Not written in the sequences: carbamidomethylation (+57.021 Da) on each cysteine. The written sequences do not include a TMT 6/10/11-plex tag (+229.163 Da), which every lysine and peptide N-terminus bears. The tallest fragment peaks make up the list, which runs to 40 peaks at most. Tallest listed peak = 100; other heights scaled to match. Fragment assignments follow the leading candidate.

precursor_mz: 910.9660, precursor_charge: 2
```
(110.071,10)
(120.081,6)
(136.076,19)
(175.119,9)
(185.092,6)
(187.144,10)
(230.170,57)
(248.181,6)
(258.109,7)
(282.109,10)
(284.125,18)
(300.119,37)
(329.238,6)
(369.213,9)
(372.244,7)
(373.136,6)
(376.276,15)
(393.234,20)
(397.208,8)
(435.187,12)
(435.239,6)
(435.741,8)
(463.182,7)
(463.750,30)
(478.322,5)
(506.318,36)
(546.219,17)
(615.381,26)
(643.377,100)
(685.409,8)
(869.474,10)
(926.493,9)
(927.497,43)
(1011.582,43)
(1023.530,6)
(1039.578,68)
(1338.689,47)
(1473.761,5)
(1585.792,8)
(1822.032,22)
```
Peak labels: {"393.234": "b1 +Y", "506.318": "b2 +L", "643.377": "b3 +H", "869.474": "b5 +PE", "926.493": "b6 +G", "1039.578": "b7 +L", "1338.689": "b10 +PSD", "478.322": "a2", "615.381": "a3", "1011.582": "a7", "185.092": "PS internal", "282.109": "PSD-H2O internal", "284.125": "PEG internal", "300.119": "PSD internal", "397.208": "PEGL internal", "463.182": "PSDY internal", "110.071": "imm. H", "136.076": "imm. Y", "230.170": "tag ion"}
Proposed peptides: {"YLHPEGLPSDYTIS": 0.99}
Modifications: only the fixed ones
Molecular formula: C81[13C]4H126N17[15N]O26
Monoisotopic mass: 1819.9195 Da
Precursor mass error: -1.1 ppm
Matched intensity: 68%
Cleavages seen: 7 of 13
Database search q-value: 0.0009
Protein: Collagen alpha-1(XIV) chain (COL14A1, Q05707)
Protein positions: 1276-1289
Taxon: Homo sapiens
Order not shown by the fragments: P4-E5, P8-D10, Y11-S14

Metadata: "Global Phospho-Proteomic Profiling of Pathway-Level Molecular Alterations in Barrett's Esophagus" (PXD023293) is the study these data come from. The sample originates from Homo sapiens. Conditions of this sample: material: esophageal biopsy; multiplexed: Barrett's esophagus, paired adjacent normal and non-Barrett's control biopsies. Cleavage enzyme: trypsin. Data were collected on Q Exactive HF-X. Charge deconvolution was applied to those fragments whose charge was readable.